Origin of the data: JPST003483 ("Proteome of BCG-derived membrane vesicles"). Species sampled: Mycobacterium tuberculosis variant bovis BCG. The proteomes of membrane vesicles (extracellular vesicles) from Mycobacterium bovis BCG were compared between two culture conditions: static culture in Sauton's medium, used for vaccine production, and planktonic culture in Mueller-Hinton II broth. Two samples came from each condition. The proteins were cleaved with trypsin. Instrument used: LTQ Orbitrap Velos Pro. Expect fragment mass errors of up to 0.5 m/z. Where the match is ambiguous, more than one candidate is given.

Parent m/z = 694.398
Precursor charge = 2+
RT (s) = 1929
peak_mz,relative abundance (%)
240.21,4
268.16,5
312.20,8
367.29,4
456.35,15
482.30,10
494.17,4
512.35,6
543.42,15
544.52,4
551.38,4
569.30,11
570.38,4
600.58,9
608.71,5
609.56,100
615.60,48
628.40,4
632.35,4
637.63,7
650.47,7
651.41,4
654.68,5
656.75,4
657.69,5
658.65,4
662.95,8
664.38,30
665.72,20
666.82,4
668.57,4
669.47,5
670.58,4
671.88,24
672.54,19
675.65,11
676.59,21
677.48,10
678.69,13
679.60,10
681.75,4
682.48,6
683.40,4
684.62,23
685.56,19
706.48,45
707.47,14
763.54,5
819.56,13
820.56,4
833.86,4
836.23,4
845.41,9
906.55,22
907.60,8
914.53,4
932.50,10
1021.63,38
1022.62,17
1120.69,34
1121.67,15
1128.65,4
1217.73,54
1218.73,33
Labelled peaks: 456.35 is y_4; 543.42 is y_5; 706.48 is y_6; 819.56 is y_7; 906.55 is y_8; 1021.63 is y_9; 1120.69 is y_10; 1217.73 is y_11; 609.56 is y_11++; 268.16 is b_2; 367.29 is b_3; 482.30 is b_4; 569.30 is b_5; 682.48 is b_6; 845.41 is b_7; 932.50 is b_8; 1128.65 is b_10; 600.58 is y_11-H2O++; 551.38 is b_5-H2O; 664.38 is b_6-H2O; 914.53 is b_8-H2O; 240.21 is a_2; 544.52 is y_5 isotope; 570.38 is b_5 isotope; 707.47 is y_6 isotope; 820.56 is y_7 isotope; 907.60 is y_8 isotope; 1022.62 is y_9 isotope; 1121.67 is y_10 isotope; 1218.73 is y_11 isotope
Sequence: (+57.02)-IPVDSIYSPVLK (moderate, 80%)